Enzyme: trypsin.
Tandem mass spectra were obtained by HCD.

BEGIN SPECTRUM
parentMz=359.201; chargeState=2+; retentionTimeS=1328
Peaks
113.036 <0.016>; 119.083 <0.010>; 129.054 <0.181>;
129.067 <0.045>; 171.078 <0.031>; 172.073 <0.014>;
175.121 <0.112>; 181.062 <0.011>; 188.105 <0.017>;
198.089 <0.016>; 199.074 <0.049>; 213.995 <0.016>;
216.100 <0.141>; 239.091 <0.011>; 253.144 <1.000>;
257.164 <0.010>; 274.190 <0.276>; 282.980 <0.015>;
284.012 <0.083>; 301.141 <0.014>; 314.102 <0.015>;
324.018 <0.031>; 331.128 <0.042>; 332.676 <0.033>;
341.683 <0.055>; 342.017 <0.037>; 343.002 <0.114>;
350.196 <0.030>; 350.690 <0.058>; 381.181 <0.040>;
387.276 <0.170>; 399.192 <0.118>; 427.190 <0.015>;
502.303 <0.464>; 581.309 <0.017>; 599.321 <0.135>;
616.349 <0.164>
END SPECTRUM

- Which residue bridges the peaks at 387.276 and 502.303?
  The residue matching the gap of 115.027 is aspartate (D), residue mass 115.027.

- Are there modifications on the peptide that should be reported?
  No, there is none to report.

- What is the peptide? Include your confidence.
  TNDIVR
P(correct): 0.99

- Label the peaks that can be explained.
  175.121: y(1) +R | 274.190: y(2) +V | 387.276: y(3) +I | 502.303: y(4) +D | 616.349: y(5) +N | 216.100: b(2) +TN | 331.128: b(3) +D | 257.164: y(2)-NH3 | 599.321: y(5)-NH3 | 198.089: b(2)-H2O | 199.074: b(2)-NH3 | 314.102: b(3)-NH3 | 427.190: b(4)-NH3 | 188.105: a(2) | 350.196: p-H2O 2+ | 350.690: p-NH3 2+

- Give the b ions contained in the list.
  b2 and b3.

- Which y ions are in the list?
  y1, y2, y3, y4 and y5.